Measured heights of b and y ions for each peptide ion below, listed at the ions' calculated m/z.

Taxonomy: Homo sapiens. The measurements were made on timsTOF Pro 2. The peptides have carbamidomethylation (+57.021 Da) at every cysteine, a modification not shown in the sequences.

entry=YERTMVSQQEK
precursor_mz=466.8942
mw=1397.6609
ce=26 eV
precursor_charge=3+
#Ion m/z,rel. int.,Ion
618.306,100.0,y10++
681.302,77.1,b5
404.214,63.9,y3
619.305,57.6,y5
550.262,51.4,b4
562.264,48.6,b9++
780.371,43.1,b6
849.413,37.5,y7
532.273,36.8,y4
718.373,27.8,y6
867.403,15.3,b7

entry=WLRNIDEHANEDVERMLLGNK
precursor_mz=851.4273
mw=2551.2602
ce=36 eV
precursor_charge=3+
#Ion m/z,rel. int.,Ion
431.261,100.0,y4
568.286,94.9,b9++
709.359,91.3,y12++
689.829,79.5,b11++
744.877,74.5,y13++
960.530,73.7,y8
587.816,70.8,y10++
798.426,70.1,b6
877.928,65.7,y15++
318.177,63.5,y3
939.448,59.1,b15++
1203.585,52.5,b20++
683.399,32.8,b5
544.345,29.9,y5
831.487,15.3,y7
1146.563,14.6,b19++

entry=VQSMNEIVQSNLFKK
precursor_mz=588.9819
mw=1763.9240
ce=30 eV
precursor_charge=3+
#Ion m/z,rel. int.,Ion
963.562,100.0,y8
769.406,96.5,y13++
736.435,80.0,y6
864.494,72.9,y7
482.285,65.5,y8++
535.360,60.8,y4
802.376,54.1,b7
725.890,53.3,y12++
538.827,48.6,y9++
833.435,46.7,y14++
275.208,46.3,y2
660.370,42.0,y11++
1116.535,40.8,b10
560.250,40.0,b5
422.276,34.1,y3
603.348,32.9,y10++
649.403,31.8,y5
689.292,31.4,b6
432.751,30.6,y7++
1205.689,27.1,y10
1076.646,23.9,y9
315.166,23.5,b3
228.134,23.1,b2
1029.503,23.1,b9
1319.732,19.6,y11

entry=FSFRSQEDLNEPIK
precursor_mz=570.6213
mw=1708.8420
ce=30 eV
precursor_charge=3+
#Ion m/z,rel. int.,Ion
781.894,100.0,y13++
555.764,66.6,b9++
957.489,58.3,y8
677.307,47.8,b11++
738.378,44.7,y12++
486.292,39.8,y4
828.446,34.2,y7
543.277,31.2,y9++
600.335,29.3,y5
357.250,24.4,y3
753.368,23.3,b6
997.437,23.3,b8
1110.521,19.5,b9
538.277,19.2,b4
713.419,17.3,y6
313.158,15.8,b5++